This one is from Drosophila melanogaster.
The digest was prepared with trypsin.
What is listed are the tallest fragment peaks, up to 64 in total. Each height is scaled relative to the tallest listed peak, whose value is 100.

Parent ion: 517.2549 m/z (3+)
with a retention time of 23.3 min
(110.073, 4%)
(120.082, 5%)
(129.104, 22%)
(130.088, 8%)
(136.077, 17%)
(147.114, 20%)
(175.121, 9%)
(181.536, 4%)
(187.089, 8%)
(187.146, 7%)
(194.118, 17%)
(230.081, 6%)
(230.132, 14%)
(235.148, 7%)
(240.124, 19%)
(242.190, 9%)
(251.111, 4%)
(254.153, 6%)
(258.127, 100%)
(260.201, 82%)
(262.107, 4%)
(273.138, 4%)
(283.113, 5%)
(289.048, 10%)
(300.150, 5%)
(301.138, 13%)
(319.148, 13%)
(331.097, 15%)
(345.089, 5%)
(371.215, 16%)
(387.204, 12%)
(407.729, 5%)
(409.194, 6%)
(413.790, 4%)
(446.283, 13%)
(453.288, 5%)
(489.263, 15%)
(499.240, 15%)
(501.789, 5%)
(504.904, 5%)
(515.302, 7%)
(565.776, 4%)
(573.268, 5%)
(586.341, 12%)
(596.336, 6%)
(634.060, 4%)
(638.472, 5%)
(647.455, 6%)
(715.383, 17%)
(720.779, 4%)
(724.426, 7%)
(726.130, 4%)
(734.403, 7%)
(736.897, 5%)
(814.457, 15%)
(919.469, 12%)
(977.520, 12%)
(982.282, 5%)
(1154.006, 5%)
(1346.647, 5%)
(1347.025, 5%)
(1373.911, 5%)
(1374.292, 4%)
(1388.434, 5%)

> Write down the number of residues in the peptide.
13 residues long.

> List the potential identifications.
NDETLYVEAKPDR (prob. 99%)

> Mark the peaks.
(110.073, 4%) ?
(120.082, 5%) ?
(129.104, 22%) ?
(130.088, 8%) ?
(136.077, 17%) immonium Y
(147.114, 20%) ?
(175.121, 9%) y1+
(181.536, 4%) ?
(187.089, 8%) ?
(187.146, 7%) ?
(194.118, 17%) ?
(230.081, 6%) b2+
(230.132, 14%) ?
(235.148, 7%) ?
(240.124, 19%) ?
(242.190, 9%) ?
(251.111, 4%) ?
(254.153, 6%) ?
(258.127, 100%) ?
(260.201, 82%) ?
(262.107, 4%) ?
(273.138, 4%) ?
(283.113, 5%) ?
(289.048, 10%) ?
(300.150, 5%) ?
(301.138, 13%) ?
(319.148, 13%) ?
(331.097, 15%) ?
(345.089, 5%) ?
(371.215, 16%) ?
(387.204, 12%) y3+
(407.729, 5%) y7++
(409.194, 6%) ?
(413.790, 4%) ?
(446.283, 13%) ?
(453.288, 5%) ?
(489.263, 15%) y8++
(499.240, 15%) ?
(501.789, 5%) ?
(504.904, 5%) ?
(515.302, 7%) y4+
(565.776, 4%) ?
(573.268, 5%) ?
(586.341, 12%) y5+
(596.336, 6%) y10++
(634.060, 4%) ?
(638.472, 5%) ?
(647.455, 6%) ?
(715.383, 17%) y6+
(720.779, 4%) ?
(724.426, 7%) ?
(726.130, 4%) ?
(734.403, 7%) ?
(736.897, 5%) ?
(814.457, 15%) y7+
(919.469, 12%) ?
(977.520, 12%) y8+
(982.282, 5%) ?
(1154.006, 5%) ?
(1346.647, 5%) ?
(1347.025, 5%) ?
(1373.911, 5%) ?
(1374.292, 4%) ?
(1388.434, 5%) ?

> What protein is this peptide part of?
Actin-related protein 2/3 complex subunit 2 (Arpc2, Q9VIM5), residues 148 to 160.

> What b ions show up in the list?
b2.